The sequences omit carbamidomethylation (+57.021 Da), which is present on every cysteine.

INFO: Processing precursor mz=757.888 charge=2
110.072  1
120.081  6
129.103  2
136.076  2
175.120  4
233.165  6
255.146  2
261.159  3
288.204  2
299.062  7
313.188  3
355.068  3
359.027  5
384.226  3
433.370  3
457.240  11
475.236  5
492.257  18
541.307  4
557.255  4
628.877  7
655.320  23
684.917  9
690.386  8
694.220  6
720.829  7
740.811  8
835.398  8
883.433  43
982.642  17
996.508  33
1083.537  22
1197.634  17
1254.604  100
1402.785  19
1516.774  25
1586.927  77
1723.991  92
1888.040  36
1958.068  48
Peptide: FLGNSLEVYPYGR [firm]
Modified residues: none
Elemental formula: C71H103N17O20
Theoretical neutral mass: 1513.7565 Da
Share of listed intensity explained: 38%
Backbone bonds with an ion: 7 of 12
Protein's organism: Chlamydomonas reinhardtii
Neutral mass: 1513.761 Da
Residues the ladder does not order: F1-L2, G3-N4, E7-V8, P10-G12
Identified fragments: y11 (1254.604); y7 (883.433); y8 (996.508); y5 (655.320); y9 (1083.537); y4 (492.257); Imm-F (120.081); a2 (233.165); y4-17 (475.236); y1 (175.120); b2 (261.159); Imm-Y (136.076)

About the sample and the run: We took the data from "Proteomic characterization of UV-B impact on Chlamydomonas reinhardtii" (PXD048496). Derived from Chlamydomonas reinhardtii. For digestion, trypsin was used. The mass spectrometer was Q Exactive HF.